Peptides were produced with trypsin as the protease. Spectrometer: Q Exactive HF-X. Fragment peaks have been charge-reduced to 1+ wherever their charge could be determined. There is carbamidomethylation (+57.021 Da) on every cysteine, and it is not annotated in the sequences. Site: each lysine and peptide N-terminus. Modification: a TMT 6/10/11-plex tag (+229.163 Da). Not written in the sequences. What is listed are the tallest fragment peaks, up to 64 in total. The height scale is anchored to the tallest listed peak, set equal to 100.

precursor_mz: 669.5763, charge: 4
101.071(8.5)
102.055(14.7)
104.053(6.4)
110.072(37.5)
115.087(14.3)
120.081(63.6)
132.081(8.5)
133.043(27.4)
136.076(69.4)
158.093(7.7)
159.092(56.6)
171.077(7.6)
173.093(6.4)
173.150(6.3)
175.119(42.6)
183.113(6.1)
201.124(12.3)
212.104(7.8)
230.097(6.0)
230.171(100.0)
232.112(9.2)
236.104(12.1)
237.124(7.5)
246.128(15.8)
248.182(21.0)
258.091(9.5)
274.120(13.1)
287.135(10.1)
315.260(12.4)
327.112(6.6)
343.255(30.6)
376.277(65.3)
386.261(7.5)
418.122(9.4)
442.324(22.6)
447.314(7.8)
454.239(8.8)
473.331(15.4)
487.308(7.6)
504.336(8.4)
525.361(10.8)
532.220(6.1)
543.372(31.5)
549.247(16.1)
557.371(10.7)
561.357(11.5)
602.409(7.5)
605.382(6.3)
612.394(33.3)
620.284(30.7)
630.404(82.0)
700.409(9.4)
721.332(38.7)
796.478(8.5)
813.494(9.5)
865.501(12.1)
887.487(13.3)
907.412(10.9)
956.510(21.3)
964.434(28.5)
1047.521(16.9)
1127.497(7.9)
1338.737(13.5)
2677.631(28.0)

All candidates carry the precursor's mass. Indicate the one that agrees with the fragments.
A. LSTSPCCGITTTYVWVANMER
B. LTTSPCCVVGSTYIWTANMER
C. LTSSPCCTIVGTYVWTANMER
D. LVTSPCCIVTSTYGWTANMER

The peptide is LVTSPCCIVTSTYGWTANMER (D). A count of matched b and y ions gives 4 for A, 6 for B, 6 for C and 13 for D.

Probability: 0.99
Marked peaks: 230.171 (whole tag), 630.404 (b4), 136.076 (immonium Y), 159.092 (immonium W), 175.119 (y1), 721.332 (y6), 612.394 (b4-H2O), 543.372 (b3), 620.284 (y5), 343.255 (b1), 964.434 (y8), 133.043 (immonium C(cam)), 442.324 (b2), 1047.521 (b7), 549.247 (y4), 102.055 (immonium E), 887.487 (b6), 315.260 (a1), 201.124 (int VT), 907.412 (y7), 525.361 (b3-H2O), 287.135 (y2-NH3), 258.091 (int PC), 418.122 (int PCC), 1127.497 (y9), 158.093 (y1-NH3), 602.409 (a4), 173.093 (int TA), 104.053 (immonium M), 532.220 (y4-NH3), 183.113 (int VT-H2O), 230.097 (int PC-CO)